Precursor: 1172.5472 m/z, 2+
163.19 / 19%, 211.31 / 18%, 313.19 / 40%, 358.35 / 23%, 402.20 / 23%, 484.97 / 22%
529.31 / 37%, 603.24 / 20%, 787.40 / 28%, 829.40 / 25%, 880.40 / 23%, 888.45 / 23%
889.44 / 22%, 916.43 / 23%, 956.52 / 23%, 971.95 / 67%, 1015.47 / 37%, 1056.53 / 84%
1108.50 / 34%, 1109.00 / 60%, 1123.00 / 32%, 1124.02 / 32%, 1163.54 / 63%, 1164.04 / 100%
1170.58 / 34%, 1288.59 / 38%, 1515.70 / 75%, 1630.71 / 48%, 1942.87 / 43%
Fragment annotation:
mz,ion
529.31,y4
787.40,y6 +EE
888.45,y7 +T
1056.53,y9 +PA
1170.58,y10 +N
1515.70,y13 +SEE
1630.71,y14 +D
1942.87,y17 +PSK
971.95,y17++
1015.47,y18++ +S
1123.00,y20++ +SQ
402.20,b4
829.40,b8
916.43,b9 +S
1288.59,b12 +EEN
1163.54,prec-H2O++
1164.04,prec-NH3++
313.19,int. PSK
Possible sequences:
1. VSQSPSKDSEENPATEERPEK, 99%
Theoretical neutral mass: 2343.0826 Da | Precursor mass error: -1.2 ppm | Explained intensity: 73% | Backbone bonds with an ion: 11 of 20 | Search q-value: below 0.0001 | Species: Homo sapiens | Measured neutral mass: 2343.080 Da

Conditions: Sample origin: Homo sapiens. Recorded for this sample: material: retinal pigment epithelium, organelle-enriched fraction; clinical group: no AMD (Minnesota Grading System stage 1). The digestion used trypsin. Data acquired on Orbitrap Fusion Lumos.